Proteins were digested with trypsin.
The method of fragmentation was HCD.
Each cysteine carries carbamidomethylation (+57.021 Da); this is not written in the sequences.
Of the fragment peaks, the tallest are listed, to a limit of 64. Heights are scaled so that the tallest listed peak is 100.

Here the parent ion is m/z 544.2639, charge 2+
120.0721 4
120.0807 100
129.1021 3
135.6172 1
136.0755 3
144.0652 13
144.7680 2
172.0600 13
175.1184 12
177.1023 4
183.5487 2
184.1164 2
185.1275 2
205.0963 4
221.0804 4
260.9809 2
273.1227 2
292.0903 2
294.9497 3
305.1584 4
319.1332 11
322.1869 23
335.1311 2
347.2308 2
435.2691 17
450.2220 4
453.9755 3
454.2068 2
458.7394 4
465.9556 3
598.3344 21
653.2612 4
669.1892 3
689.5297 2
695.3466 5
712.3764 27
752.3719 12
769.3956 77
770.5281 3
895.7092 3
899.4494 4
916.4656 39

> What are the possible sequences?
[+42.0106]-EFGNYLFR
Estimated confidence: very high, 99%

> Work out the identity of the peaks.
| m/z | ion |
|---|---|
| 120.0807 | imm. F |
| 136.0755 | imm. Y |
| 144.0652 | a1 |
| 172.0600 | b1 |
| 175.1184 | y1 |
| 177.1023 | int FG-CO |
| 205.0963 | int FG |
| 305.1584 | y2-NH3 |
| 322.1869 | y2 |
| 435.2691 | y3 |
| 450.2220 | y7-NH3^2+ |
| 458.7394 | y7^2+ |
| 598.3344 | y4 |
| 653.2612 | b5 |
| 695.3466 | y5-NH3 |
| 712.3764 | y5 |
| 752.3719 | y6-NH3 |
| 769.3956 | y6 |
| 916.4656 | y7 |

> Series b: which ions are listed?
b1 and b5.

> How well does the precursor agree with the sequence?
Theoretical m/z = 544.2640, thus error = -0.2 ppm.

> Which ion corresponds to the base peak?
At m/z 120.0807 the ion is imm. F, which denotes the immonium ion of phenylalanine.